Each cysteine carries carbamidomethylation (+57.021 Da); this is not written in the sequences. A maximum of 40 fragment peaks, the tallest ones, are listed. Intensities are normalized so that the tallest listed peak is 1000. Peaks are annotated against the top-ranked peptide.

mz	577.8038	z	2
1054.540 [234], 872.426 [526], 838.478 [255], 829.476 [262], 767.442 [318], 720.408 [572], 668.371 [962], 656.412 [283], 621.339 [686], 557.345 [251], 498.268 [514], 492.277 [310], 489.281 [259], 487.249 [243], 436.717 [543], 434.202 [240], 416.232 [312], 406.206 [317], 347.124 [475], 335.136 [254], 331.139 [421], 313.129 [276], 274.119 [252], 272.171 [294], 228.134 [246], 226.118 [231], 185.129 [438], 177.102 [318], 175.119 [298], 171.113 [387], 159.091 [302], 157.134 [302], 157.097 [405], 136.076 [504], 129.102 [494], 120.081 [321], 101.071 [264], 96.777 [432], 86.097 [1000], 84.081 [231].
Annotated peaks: 175.119 (y1), 272.171 (y2), 498.268 (y4), 668.371 (y6), 767.442 (y7), 838.478 (y8), 157.097 (b2), 129.102 (a2), 228.134 (AVG internal), 86.097 (imm(L/I))
Potential peptides:
#1 VGCAVGLPEPR 99%
Modified residues: only the fixed ones | Intensity explained: 31% | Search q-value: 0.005 | Neutral mass: 1153.593 Da | Peptide ends: one end was not made by the enzyme | Stretches of unproven order: V1-G2, G6-L7, P8-E9

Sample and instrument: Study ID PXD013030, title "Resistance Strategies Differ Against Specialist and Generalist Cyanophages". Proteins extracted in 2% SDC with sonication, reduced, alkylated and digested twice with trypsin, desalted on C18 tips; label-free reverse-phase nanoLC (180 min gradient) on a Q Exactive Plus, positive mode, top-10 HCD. Recorded for this sample: organism: Synechococcus; treatment: cyanophage infection. Digestion was done with trypsin. Precursor fragmentation: HCD.